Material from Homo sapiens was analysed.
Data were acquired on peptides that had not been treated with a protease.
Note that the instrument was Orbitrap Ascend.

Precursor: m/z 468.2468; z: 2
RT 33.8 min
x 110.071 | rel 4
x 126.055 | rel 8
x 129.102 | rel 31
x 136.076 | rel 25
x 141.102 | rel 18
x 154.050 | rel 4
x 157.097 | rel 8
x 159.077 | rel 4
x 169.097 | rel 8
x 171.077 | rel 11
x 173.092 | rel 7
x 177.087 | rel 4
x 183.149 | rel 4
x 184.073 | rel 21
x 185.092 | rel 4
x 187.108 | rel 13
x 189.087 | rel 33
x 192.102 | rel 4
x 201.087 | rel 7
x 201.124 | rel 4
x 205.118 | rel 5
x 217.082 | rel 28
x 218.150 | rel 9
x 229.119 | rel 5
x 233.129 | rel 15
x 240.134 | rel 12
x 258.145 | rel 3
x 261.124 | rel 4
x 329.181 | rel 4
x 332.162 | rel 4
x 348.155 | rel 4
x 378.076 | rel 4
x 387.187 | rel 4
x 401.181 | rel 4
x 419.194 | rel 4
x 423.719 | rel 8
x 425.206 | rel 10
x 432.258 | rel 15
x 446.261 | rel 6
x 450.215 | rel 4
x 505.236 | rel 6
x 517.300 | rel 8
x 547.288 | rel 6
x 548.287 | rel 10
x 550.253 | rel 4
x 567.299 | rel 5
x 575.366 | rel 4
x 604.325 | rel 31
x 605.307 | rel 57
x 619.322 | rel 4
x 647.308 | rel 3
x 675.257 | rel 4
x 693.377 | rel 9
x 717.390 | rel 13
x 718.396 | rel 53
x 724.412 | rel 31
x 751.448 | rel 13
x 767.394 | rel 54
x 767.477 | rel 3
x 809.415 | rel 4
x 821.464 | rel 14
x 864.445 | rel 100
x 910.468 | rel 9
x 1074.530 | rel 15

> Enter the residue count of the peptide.
9 residues long.

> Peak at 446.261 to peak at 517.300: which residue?
A residue mass of 71.037, that of alanine (A), matches the observed gap of 71.039.

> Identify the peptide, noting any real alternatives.
APYSAVEKA
Confidence in the match: high
Close rivals: none close

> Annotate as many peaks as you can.
Y immonium 136.076; a2 141.102; b2 169.097; y2-NH3 201.124; y2 218.150; int SAV-H2O 240.134; int SAV 258.145; y3-H2O 329.181; b3 332.162; int PYS 348.155; int SAVE 387.187; b4-H2O 401.181; b4 419.194; b8²⁺ 423.719; y4 446.261; y5 517.300; y6 604.325; int PYSAVE 647.308; y7 767.394; y8 864.445

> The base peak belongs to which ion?
The ion y8 gives the peak at m/z 864.445; it corresponds to the last 8 residues (PYSAVEKA), charge 1+.

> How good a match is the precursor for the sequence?
Calculated m/z: 468.2453; error: +3.3 ppm.

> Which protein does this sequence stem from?
Lysine-specific demethylase 5B (KDM5B, Q9UGL1), residues 949 to 957.

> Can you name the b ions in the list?
b2, b3, b4 and b8.